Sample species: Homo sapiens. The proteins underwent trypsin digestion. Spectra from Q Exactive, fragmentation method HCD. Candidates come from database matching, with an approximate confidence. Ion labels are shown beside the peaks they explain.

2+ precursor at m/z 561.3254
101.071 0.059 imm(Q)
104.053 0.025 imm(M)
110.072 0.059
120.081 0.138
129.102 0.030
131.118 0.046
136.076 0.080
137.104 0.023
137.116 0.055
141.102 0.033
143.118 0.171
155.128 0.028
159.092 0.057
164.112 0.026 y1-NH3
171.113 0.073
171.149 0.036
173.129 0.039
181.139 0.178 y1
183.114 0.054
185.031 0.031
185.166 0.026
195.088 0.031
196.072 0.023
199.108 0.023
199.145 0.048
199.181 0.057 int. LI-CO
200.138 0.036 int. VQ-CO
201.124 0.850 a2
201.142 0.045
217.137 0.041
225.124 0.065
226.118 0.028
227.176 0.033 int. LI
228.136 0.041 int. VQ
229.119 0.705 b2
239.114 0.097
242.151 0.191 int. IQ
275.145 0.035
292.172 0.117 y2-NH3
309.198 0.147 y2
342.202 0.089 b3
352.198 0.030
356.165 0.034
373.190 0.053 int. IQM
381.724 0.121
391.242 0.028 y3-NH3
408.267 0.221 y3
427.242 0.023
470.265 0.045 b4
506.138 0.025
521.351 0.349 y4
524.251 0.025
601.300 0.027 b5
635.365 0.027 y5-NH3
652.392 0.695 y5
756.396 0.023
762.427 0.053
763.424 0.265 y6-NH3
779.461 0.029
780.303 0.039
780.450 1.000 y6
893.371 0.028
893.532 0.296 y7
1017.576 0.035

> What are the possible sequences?
* DLIQMLVQR(+6.02) (almost certain)

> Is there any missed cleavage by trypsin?
Count: 0.

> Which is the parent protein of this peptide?
DNA topoisomerase 2-beta (TOP2B, Q02880), residues 1093 to 1101.